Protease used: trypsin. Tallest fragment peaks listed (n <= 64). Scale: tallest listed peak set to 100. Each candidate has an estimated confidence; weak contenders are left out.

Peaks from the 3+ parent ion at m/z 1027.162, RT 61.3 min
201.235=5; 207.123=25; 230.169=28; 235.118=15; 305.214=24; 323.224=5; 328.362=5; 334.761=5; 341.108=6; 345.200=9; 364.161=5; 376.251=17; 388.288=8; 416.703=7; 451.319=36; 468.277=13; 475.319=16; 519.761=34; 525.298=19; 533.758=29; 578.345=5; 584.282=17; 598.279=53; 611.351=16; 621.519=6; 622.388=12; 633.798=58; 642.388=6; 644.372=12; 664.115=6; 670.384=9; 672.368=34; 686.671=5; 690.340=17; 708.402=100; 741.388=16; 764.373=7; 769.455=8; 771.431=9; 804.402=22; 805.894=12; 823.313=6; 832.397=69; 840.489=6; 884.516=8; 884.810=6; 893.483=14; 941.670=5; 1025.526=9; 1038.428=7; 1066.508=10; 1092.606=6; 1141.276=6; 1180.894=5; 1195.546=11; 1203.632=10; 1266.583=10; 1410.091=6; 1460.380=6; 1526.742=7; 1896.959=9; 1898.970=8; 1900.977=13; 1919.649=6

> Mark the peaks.
m/z 708.402: y3
m/z 832.397: b4
m/z 633.798: b8^2
m/z 598.279: b7^2
m/z 451.319: y1
m/z 672.368: b3
m/z 533.758: b6^2
m/z 207.123: internal PH-CO
m/z 305.214: cleaved tag
m/z 804.402: a4
m/z 525.298: b2
m/z 690.340: b9^2
m/z 611.351: y2
m/z 235.118: internal PH
m/z 893.483: y5
m/z 468.277: b1
m/z 644.372: a3
m/z 1195.546: b7
m/z 1266.583: b8
m/z 1066.508: b6
m/z 1526.742: b10
m/z 364.161: internal PHE

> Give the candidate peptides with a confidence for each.
(+304.21)-YGFC(+57.02)PHEALFTMGGNAEGQPC(+57.02)K(+304.21) (0.99)

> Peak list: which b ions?
b1, b2, b3, b4, b6, b7, b8, b9 and b10.